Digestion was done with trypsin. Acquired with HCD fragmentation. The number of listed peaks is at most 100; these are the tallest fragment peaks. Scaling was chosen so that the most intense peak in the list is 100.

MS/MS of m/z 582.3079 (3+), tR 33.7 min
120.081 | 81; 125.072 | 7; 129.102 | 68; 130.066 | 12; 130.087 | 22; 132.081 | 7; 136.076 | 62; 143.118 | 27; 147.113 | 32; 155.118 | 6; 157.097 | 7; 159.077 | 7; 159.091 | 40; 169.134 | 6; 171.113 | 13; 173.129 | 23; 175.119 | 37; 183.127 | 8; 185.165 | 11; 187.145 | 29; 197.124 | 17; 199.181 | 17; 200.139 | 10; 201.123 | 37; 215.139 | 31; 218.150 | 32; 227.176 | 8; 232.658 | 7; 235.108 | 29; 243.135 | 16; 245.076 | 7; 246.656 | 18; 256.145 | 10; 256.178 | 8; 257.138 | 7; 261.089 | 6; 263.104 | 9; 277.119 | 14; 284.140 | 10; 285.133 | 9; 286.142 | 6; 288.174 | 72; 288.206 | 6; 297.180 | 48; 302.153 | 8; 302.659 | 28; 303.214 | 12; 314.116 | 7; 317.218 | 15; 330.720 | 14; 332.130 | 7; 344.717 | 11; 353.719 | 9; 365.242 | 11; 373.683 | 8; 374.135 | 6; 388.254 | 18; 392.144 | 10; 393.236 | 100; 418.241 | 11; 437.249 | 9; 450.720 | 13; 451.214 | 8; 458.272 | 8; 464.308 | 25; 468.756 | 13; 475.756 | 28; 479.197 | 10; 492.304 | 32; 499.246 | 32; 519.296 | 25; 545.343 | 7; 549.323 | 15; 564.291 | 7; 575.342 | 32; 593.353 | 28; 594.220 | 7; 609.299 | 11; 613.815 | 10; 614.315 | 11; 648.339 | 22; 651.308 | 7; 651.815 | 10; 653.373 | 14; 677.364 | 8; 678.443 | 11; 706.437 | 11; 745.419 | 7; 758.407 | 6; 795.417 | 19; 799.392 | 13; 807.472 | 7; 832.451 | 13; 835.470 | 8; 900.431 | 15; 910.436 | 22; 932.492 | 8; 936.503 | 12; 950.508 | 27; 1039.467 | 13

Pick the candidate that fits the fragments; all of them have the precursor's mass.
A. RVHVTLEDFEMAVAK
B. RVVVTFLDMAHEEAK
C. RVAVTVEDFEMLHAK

Answer: A

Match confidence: confident
Peak assignments:
147.113,y1 +K
218.150,y2 +A
317.218,y3 +V
388.254,y4 +A
519.296,y5 +M
648.339,y6 +E
910.436,y8 +DF
1039.467,y9 +E
256.178,b2 +RV
393.236,b3 +H
197.124,b3^2
492.304,b4 +V
246.656,b4^2
593.353,b5 +T
297.180,b5^2
706.437,b6 +L
353.719,b6^2
835.470,b7 +E
418.241,b7^2
950.508,b8 +D
475.756,b8^2
613.815,b10^2 +FE
129.102,y1-H2O
130.087,y1-NH3
200.139,y2-H2O
201.123,y2-NH3
575.342,b5-H2O
288.174,b5-H2O^2
344.717,b6-H2O^2
932.492,b8-H2O
365.242,a3
464.308,a4
678.443,a6
143.118,internal AV-CO
171.113,internal AV
187.145,internal TL-CO
215.139,internal TL
235.108,internal DF-CO
243.135,internal LE
245.076,internal ED
261.089,internal EM
263.104,internal DF
277.119,internal FE
302.153,internal MAV
314.116,internal EMA-H2O
332.130,internal EMA
374.135,internal EDF-H2O
392.144,internal EDF
437.249,internal VHVT
479.197,internal FEMA
120.081,immonium F
614.315,b10^2 M+1